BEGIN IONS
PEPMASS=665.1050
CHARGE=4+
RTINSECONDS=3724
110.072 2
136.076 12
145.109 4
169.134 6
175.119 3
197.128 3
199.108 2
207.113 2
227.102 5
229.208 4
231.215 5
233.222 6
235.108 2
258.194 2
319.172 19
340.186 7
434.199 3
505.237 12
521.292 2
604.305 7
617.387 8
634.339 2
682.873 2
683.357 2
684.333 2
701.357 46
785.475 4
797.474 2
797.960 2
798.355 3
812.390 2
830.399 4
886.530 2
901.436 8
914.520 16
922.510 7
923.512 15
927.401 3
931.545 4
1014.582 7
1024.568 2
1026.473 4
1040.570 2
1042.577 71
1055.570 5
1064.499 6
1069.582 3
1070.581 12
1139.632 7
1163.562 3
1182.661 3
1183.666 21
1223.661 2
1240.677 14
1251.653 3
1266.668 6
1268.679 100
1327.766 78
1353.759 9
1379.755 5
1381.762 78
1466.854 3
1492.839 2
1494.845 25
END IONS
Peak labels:
175.119: y1 +R
319.172: y3 +GS
434.199: y4 +D
505.237: y5 +A
604.305: y6 +V
701.357: y7 +P
830.399: y8 +E
901.436: y9 +A
1064.499: y10 +Y
1163.562: y11 +V
617.387: b3 +[iTRAQ4plex]-AEK[iTRAQ4plex]
785.475: b5 +PA
914.520: b6 +E
1042.577: b7 +Q
1139.632: b8 +P
1268.679: b9 +E
1381.762: b10 +L
1494.845: b11 +I
684.333: y7-NH3
812.390: y8-H2O
1024.568: b7-H2O
1251.653: b9-NH3
682.873: b10-NH3++
886.530: a6
1014.582: a7
1240.677: a9
1353.759: a10
1466.854: a11
169.134: PV-CO internal
197.128: PV internal
199.108: PE-CO internal
207.113: YA-CO internal
227.102: PE internal
235.108: YA internal
340.186: PEL internal
136.076: imm(Y)
145.109: whole tag
First choice: [iTRAQ4plex]-AEK[iTRAQ4plex]PAEQPELIVYAEPVADGSR 0.99
PTMs: an iTRAQ 4-plex tag on the N-terminus and an iTRAQ 4-plex tag on K3
Monoisotopic mass: 2656.3952 Da
Backbone bonds with an ion: 17 of 21
Stretches of unproven order: A1-K3, P4-A5, G20-S21

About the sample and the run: Derived from Neisseria gonorrhoeae. The study compares the whole-cell proteomes of three extended-spectrum cephalosporin-resistant Neisseria gonorrhoeae clinical isolates with the susceptible reference strain ATCC 49226 to explore resistance mechanisms. All four strains were labelled with iTRAQ 4plex, mixed, and fractionated by high-pH reversed-phase chromatography before low-pH nano-LC-MS/MS. Sample conditions: material: cells; medium: GC agar; time: 20 h growth; extract: whole-cell lysate, tryptic peptides; itraq channels: reference strain ATCC 49226 (114) and three cephalosporin-resistant clinical isolates (115, 116, 117). Proteolytic enzyme: trypsin. Instrument = Q Exactive.